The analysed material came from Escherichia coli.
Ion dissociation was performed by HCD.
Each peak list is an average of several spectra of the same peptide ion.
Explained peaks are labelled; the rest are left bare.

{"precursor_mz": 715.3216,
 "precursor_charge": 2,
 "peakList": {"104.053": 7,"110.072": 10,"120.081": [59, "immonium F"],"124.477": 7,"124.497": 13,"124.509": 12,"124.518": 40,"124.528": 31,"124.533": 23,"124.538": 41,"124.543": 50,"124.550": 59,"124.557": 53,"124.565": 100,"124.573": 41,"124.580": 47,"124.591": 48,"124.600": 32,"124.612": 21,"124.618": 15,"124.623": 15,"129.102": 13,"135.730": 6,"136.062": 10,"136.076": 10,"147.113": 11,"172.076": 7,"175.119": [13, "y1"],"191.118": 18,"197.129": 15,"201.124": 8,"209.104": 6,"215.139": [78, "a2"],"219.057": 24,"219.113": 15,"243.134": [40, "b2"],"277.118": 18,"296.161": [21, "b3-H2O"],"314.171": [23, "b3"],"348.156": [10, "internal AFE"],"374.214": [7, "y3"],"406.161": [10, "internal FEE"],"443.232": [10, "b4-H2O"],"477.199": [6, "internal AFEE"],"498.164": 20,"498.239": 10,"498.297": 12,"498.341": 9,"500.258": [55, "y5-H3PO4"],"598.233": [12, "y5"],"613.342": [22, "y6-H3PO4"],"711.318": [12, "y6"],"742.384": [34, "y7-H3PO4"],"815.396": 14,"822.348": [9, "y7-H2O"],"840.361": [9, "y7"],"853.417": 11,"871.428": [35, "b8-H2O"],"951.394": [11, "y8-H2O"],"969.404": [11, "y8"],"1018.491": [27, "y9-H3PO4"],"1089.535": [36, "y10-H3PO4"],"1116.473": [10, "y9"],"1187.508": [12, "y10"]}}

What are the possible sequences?
EIAFEELGS[Phospho]QAR
Estimated confidence: very strong
Close rivals: none found

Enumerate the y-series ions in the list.
y1, y3, y5, y6, y7, y8, y9 and y10.

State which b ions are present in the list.
b2 and b3.

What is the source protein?
UPF0145 protein YbjQ (ybjQ, P0A8C1), residues 59 to 70.